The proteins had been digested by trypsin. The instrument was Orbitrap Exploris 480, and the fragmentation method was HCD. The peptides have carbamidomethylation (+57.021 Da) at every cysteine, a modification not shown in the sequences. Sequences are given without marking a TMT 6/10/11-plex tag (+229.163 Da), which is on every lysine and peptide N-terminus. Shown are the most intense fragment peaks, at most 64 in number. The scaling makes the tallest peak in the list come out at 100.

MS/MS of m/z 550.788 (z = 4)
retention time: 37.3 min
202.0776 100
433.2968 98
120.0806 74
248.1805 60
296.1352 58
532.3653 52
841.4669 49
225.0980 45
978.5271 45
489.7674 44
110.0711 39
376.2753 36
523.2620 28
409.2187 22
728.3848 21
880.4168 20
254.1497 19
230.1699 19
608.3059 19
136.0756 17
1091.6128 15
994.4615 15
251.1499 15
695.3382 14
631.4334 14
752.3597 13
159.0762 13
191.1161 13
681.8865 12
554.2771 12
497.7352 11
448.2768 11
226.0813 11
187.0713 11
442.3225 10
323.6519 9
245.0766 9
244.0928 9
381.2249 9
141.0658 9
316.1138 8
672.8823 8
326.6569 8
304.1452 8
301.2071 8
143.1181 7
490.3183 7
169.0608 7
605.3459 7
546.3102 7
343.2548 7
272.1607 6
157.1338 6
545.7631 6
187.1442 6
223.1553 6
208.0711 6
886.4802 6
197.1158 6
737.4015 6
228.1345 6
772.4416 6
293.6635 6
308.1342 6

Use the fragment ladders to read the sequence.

The neutral mass of the precursor (m/z 550.788, 4+) is 2199.123 Da.

From a start of water plus a proton (19.018), the y ions read from the C-terminal end:
y1 376.2753: +357.2575 = K(+229.16)
y2 433.2968: +57.0215 = G
y3 532.3653: +99.0685 = V
y4 631.4334: +99.0681 = V
From the final y ion to the whole peptide (MH+): 1568.70 = an unassigned stretch

b series | from N-terminus | start H+ (1.007):
b1 301.2071: +300.1998 = A with the terminal +229.16
b2 448.2768: +147.0697 = F
b3 608.3059: +160.0291 = C(+57.02)
b4 695.3382: +87.0323 = S
b5 752.3597: +57.0215 = G
b6 880.4168: +128.0571 = Q
b7 994.4615: +114.0447 = N

b 994.4615 plus y 631.4334 differs from the neutral mass plus two protons by 575.24 = an unassigned stretch

Together the steps give AFCSGQN(575.24 Da)VVGK, with each open stretch written as its mass.

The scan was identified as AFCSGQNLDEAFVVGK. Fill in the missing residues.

575.24 = LDEAF (calculated 575.259)
Total: 2199.140 Da calculated, 2199.123 Da from the precursor.

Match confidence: probable, 90%
Annotation:
376.2753 y1
433.2968 y2
532.3653 y3
631.4334 y4
301.2071 b1
448.2768 b2
608.3059 b3
695.3382 b4
752.3597 b5
880.4168 b6
994.4615 b7
316.1138 internal DEA
120.0806 Imm-F
230.1699 intact tag